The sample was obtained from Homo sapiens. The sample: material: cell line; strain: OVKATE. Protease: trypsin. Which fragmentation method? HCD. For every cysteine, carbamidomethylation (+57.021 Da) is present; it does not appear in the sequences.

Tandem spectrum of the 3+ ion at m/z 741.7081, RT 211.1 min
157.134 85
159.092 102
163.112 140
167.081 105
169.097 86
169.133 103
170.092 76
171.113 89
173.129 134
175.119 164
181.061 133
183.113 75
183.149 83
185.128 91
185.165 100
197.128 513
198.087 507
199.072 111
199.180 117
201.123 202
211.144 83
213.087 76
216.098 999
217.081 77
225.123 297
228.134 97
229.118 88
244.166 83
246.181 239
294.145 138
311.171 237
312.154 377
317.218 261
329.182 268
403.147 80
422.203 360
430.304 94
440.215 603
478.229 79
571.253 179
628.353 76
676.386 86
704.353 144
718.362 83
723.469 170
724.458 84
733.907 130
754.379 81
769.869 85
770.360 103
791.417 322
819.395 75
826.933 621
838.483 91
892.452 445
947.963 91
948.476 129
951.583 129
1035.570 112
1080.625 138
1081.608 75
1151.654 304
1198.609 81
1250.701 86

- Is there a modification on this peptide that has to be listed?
  Yes, the peptide is modified: cyclisation to pyroglutamate on the N-terminus.

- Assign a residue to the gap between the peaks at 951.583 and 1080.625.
  The match is glutamate (E): gap 129.042, residue mass 129.043.

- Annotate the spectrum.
  216.10 int(SQ), 826.93 y15++, 440.22 b4, 197.13 a2, 198.09 int(SQ-H2O), 892.45 y16++, 312.15 b3, 422.20 b4-H2O, 791.42 y14++, 1151.65 y10, 225.12 b2, 329.18 int(ISQ), 317.22 y3, 246.18 y2, 311.17 int(ISQ-H2O), 201.12 int(IS), 571.25 b5, 723.47 y6, 294.15 b3-H2O, 1080.63 y9, 173.13 int(IS-CO), 733.91 y13++, 951.58 y8, 199.07 int(DT-H2O), 430.30 y4, 185.13 int(LA), 947.96 y17-NH3++, 838.48 y7, 171.11 int(VA), 229.12 int(LD), 1250.70 y11, 676.39 y12++, 157.13 int(LA-CO), 403.15 int(ADDT), 217.08 int(DT), 183.11 int(IS-H2O)

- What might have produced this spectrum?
  #1 [-17.0265]-QISQMADDTVAELDRHLAVK | very strong, 99%

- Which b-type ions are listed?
  b2, b3, b4 and b5.

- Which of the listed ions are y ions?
  y2, y3, y4, y6, y7, y8, y9, y10, y11, y12, y13, y14, y15 and y16.

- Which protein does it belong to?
  Ribosome-recycling factor, mitochondrial (MRRF, Q96E11), residues 237 to 256.

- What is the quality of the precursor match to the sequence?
  Against the calculated m/z of 741.7073, the error is +1.1 ppm.